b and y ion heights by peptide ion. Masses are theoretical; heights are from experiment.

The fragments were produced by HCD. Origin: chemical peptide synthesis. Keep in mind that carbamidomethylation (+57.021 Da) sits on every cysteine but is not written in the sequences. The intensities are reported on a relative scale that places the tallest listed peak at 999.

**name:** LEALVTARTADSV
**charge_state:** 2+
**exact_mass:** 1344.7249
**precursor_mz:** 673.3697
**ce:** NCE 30
peak 118.086 / 70 [y1+]
peak 205.118 / 160 [y2+]
peak 243.134 / 899 [b2+]
peak 314.171 / 969 [b3+]
peak 427.255 / 200 [b4+]
peak 526.324 / 60 [b5+]
peak 616.828 / 70 [y12++]
peak 648.331 / 100 [y6+]
peak 719.368 / 260 [y7+]
peak 820.416 / 999 [y8+]
peak 854.509 / 70 [b8+]
peak 919.484 / 739 [y9+]
peak 1026.594 / 50 [b10+]
peak 1032.568 / 260 [y10+]
peak 1103.605 / 360 [y11+]
peak 1141.621 / 80 [b11+]
peak 1232.648 / 60 [y12+]

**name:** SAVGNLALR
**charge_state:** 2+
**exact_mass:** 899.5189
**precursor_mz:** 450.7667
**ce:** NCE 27
peak 159.076 / 300 [b2+]
peak 175.119 / 40 [y1+]
peak 258.145 / 70 [b3+]
peak 288.203 / 40 [y2+]
peak 293.687 / 10 [y5++]
peak 315.166 / 20 [b4+]
peak 359.240 / 170 [y3+]
peak 371.732 / 120 [y7++]
peak 472.324 / 100 [y4+]
peak 586.367 / 160 [y5+]
peak 643.389 / 999 [y6+]
peak 742.457 / 480 [y7+]
peak 813.494 / 10 [y8+]

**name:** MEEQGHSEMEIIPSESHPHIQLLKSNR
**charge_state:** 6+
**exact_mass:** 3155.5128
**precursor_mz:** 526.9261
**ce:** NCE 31
peak 175.119 / 30 [y1+]
peak 261.090 / 90 [b2+]
peak 289.162 / 10 [y2+]
peak 376.194 / 60 [y3+]
peak 390.133 / 20 [b3+]
peak 402.575 / 30 [y10+++]
peak 429.761 / 10 [y7++]
peak 464.677 / 40 [b8++]
peak 477.272 / 20 [y12+++]
peak 486.303 / 40 [y8++]
peak 504.289 / 100 [y4+]
peak 520.286 / 20 [y13+++]
peak 530.197 / 50 [b9++]
peak 549.297 / 130 [y14+++]
peak 554.833 / 50 [y9++]
peak 581.648 / 999 [y15+++]
peak 594.718 / 200 [b10++]
peak 603.359 / 280 [y10++]
peak 617.373 / 80 [y5+]
peak 651.260 / 30 [b11++]
peak 671.889 / 30 [y11++]
peak 712.272 / 20 [b6+]
peak 715.405 / 60 [y12++]
peak 730.457 / 70 [y6+]
peak 779.926 / 70 [y13++]
peak 799.304 / 40 [b7+]
peak 823.442 / 240 [y14++]
peak 858.516 / 80 [y7+]
peak 928.346 / 110 [b8+]
peak 971.600 / 50 [y8+]
peak 1059.387 / 60 [b9+]
peak 1108.659 / 20 [y9+]
peak 1188.430 / 240 [b10+]
peak 1205.711 / 60 [y10+]
peak 1301.514 / 20 [b11+]

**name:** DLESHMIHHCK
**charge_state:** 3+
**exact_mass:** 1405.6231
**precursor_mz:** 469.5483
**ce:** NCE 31
peak 147.113 / 122 [y1+]
peak 229.118 / 347 [b2+]
peak 291.134 / 71 [y4++]
peak 307.143 / 662 [y2+]
peak 413.197 / 71 [y6++]
peak 444.202 / 632 [y3+]
peak 481.726 / 560 [y7++]
peak 482.221 / 214 [b8++]
peak 525.242 / 673 [y8++]
peak 581.261 / 999 [y4+]
peak 582.252 / 163 [b5+]
peak 589.763 / 968 [y9++]
peak 630.766 / 20 [b10++]
peak 646.305 / 71 [y10++]
peak 694.345 / 326 [y5+]
peak 713.292 / 61 [b6+]
peak 825.386 / 540 [y6+]
peak 826.376 / 235 [b7+]
peak 962.445 / 20 [y7+]

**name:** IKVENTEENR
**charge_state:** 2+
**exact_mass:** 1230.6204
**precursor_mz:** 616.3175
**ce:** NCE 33
peak 175.119 / 90 [y1+]
peak 242.186 / 320 [b2+]
peak 289.162 / 100 [y2+]
peak 341.255 / 140 [b3+]
peak 418.204 / 40 [y3+]
peak 470.297 / 20 [b4+]
peak 547.247 / 60 [y4+]
peak 559.775 / 509 [y9++]
peak 648.295 / 90 [y5+]
peak 762.338 / 210 [y6+]
peak 891.380 / 579 [y7+]
peak 990.449 / 999 [y8+]
peak 1118.544 / 50 [y9+]